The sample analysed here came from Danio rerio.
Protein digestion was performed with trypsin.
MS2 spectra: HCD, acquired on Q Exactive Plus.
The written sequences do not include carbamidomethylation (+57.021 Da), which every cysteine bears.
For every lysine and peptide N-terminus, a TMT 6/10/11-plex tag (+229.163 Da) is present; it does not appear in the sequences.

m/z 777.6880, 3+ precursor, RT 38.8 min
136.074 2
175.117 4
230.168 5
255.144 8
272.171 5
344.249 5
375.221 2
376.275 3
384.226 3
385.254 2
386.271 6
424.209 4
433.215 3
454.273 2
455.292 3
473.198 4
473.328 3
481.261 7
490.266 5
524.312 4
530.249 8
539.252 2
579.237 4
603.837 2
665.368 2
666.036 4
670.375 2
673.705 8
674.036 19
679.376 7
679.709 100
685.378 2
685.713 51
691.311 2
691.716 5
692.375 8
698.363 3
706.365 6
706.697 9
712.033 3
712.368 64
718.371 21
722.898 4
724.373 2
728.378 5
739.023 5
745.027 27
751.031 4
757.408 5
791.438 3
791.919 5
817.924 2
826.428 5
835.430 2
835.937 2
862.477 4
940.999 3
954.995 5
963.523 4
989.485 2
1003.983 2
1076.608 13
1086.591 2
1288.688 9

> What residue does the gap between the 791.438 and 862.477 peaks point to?
A difference of 71.039 is observed; it matches alanine (A), residue mass 71.037.

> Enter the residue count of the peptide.
It contains 17 residues.

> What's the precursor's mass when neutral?
Result 2330.042 Da; calc: (m/z − 1.00728) × 3.

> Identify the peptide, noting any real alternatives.
  RS[Phospho]S[Phospho]S[Phospho]RPDLTAVGYSLPR (0.99)

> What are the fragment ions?
136.074 is imm(Y), 175.117 is y1, 230.168 is whole tag, 255.144 is y2-NH3, 272.171 is y2, 385.254 is y3, 386.271 is b1, 454.273 is y4-H2O, 455.292 is b2-H3PO4, 473.198 is b5-H3PO4^2+, 579.237 is b7-H3PO4^2+, 692.375 is y6, 722.898 is y13^2+, 745.027 is prec-H3PO4^3+, 757.408 is y14-H3PO4^2+, 791.438 is y7, 862.477 is y8, 963.523 is y9, 1076.608 is y10, 1288.688 is y12